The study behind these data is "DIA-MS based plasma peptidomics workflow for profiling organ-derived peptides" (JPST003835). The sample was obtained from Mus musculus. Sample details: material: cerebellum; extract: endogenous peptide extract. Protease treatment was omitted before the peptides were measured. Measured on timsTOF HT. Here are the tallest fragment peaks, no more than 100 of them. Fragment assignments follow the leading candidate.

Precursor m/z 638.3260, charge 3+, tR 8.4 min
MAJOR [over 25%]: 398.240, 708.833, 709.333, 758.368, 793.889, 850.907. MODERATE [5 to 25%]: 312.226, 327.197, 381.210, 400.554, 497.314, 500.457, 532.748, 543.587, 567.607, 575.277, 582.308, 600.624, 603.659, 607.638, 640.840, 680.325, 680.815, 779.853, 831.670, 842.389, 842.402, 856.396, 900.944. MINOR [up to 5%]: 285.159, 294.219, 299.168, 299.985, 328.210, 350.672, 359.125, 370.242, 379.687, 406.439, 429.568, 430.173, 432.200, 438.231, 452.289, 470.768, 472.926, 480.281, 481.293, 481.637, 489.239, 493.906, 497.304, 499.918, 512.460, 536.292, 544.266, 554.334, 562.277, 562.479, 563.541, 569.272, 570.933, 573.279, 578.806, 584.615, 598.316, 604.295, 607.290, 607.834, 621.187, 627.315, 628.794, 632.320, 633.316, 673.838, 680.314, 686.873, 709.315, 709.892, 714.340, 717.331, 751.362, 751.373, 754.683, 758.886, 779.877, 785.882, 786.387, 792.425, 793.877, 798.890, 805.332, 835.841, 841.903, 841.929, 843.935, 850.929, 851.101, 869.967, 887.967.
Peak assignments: 489.24 y5 | 350.67 y7++ | 680.33 y14++ | 708.83 y15++ | 758.37 y16++ | 793.89 y17++ | 850.91 y18++ | 567.61 y18+++ | 327.20 b3 | 398.24 b4 | 497.30 b5 | 554.33 b6 | 578.81 b12++ | 798.89 b17++ | 841.90 y18-H2O++ | 842.39 y18-NH3++ | 381.21 b4-NH3 | 480.28 b5-NH3 | 598.32 b13-H2O++ | 370.24 a4 | 632.32 precursor-H2O+++ | 709.33 y15++ iso1
Peptide: LVNAVGSGRSQSGPNGDRAA
Posterior probability: 90%
PTMs: none
Monoisotopic mass: 1911.9511 Da
Mass error: +2.6 ppm
Bond coverage: 9 of 19
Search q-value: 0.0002
Observed mass: 1911.956 Da
Order taken from the database: L1-V2, S7-S12, P14-N15, G16-D17, R18-A20